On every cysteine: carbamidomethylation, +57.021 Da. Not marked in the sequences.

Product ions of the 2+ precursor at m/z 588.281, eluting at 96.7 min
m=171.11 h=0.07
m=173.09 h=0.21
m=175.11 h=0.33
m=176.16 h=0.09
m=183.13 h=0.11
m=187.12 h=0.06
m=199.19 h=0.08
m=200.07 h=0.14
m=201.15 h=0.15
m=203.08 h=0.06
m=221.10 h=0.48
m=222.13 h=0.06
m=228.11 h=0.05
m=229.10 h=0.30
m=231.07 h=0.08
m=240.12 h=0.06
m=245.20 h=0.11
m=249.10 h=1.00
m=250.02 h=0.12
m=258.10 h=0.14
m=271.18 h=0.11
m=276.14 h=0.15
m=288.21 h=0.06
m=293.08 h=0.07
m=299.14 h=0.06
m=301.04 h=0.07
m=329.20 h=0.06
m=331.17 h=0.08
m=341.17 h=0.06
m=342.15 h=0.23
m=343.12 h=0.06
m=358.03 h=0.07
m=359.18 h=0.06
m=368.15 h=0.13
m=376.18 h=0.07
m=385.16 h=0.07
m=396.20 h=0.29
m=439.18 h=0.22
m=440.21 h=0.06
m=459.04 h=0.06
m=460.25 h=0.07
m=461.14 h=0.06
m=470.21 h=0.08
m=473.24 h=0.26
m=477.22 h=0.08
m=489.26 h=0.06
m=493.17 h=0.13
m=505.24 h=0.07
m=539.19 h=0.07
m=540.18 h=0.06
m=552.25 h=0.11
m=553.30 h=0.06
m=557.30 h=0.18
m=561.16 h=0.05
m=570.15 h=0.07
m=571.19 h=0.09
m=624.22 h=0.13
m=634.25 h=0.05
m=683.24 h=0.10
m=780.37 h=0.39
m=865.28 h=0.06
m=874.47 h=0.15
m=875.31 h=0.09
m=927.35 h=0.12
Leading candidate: (pyro)-QHFPMIYEK
ID confidence: 0.99
PTMs: cyclisation to pyroglutamate on the N-terminus; Formula: C56H78N12O14S; Calculated mass: 1174.5481 Da; Backbone bonds with an ion: 6 of 8; Protein: L-aspartate oxidase (nadB, Q8XA23); Measured neutral mass: 1174.547 Da
Interpreted peaks: a2 (221.10), b2-H2O (231.07), b2 (249.10), y2-H2O (258.10), y2 (276.14), y5^2 (342.15), a3 (368.15), b3 (396.20), y3 (439.18), y3 isotope (440.21), b4 (493.17), y4 (552.25), b5 (624.22), y5 (683.24), y6 (780.37), y7 (927.35)

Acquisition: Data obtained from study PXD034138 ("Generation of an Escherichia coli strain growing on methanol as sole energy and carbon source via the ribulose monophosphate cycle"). Biological source: Escherichia coli. The study compares the proteome of an ancestral methanol-dependent Escherichia coli strain (BW25113 ΔfrmA ΔtpiA expressing mdh, hps and phi) grown on methanol plus pyruvate with that of an evolved synthetic methylotroph grown on methanol alone. Five biological replicate cultures per strain were harvested at mid-exponential phase and analysed by label-free proteomics. Recorded for this sample: material: cells. Cleavage enzyme: trypsin. These spectra were measured on Orbitrap Fusion Lumos. Fragment tolerance: 0.5 m/z.